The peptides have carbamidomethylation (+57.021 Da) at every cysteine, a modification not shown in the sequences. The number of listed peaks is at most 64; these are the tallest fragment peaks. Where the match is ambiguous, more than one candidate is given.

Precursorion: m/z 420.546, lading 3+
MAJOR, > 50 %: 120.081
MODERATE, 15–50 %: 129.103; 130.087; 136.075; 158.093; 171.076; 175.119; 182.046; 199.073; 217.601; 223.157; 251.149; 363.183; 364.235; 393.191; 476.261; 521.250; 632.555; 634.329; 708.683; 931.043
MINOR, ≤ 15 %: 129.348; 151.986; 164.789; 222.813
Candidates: {"DM(ox)LIHIQSMR": "90%"}
Modifications: oxidation on M2; Explained intensity: 31%; Cleavages seen: 4 of 9; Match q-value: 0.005; Protein: Peroxidase (PMI1836, B4EZS4); Residues: 93-102; Taxon: Proteus mirabilis; Observed mass: 1258.616 Da; Residues the ladder does not order: D1-H5, S8-M9
Marked peaks: 158.093 (y1-NH3), 175.119 (y1), 199.073 (b2-CH4SO), 364.235 (internal-LIH), 393.191 (y3), 521.250 (y4), 634.329 (y5)

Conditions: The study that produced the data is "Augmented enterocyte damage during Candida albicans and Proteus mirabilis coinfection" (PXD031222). Organisms in this study: Candida albicans and Proteus mirabilis HI4320. Experimental condition: strain: HI4320; medium: KBM cell culture medium; treatment: none (unconditioned medium); time: 5 h. Digestion of the proteins employed trypsin. Instrument of acquisition: Q Exactive HF.